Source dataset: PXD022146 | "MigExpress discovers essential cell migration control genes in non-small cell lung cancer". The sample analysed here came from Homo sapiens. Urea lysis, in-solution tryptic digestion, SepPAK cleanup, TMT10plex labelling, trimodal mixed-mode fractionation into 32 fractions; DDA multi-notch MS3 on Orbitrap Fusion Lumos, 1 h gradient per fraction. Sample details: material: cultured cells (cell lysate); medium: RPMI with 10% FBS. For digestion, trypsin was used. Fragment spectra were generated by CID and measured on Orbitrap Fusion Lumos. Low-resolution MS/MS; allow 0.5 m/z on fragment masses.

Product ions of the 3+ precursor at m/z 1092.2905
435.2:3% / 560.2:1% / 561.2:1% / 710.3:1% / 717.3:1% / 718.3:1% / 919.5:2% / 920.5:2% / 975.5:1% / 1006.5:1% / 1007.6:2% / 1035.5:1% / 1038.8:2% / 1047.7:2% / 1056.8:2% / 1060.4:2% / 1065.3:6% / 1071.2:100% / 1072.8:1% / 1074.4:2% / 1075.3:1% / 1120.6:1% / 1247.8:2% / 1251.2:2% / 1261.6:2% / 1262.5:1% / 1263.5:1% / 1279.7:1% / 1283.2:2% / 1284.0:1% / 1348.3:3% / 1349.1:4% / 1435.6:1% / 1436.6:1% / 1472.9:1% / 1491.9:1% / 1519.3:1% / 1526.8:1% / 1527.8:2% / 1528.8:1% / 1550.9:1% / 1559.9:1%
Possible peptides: {"[TMT6plex]-TGSLEAAQALQNLALM[Oxidation]RPELVIPPVLER": "probable, 90%"}
Molecular formula: C142[13C]4H249N38[15N]O43S; Calculated monoisotopic mass: 3273.8322 Da; Error: +5.3 ppm; Share of listed intensity explained: 1%; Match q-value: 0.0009; Protein: Proteasome activator complex subunit 4 (PSME4, Q14997); Protein positions: 412-439; Protein's organism: Homo sapiens; Observed mass: 3273.850 Da; Order not shown by the fragments: T1-R28
Annotation: b16-H2O 2+ at 920.5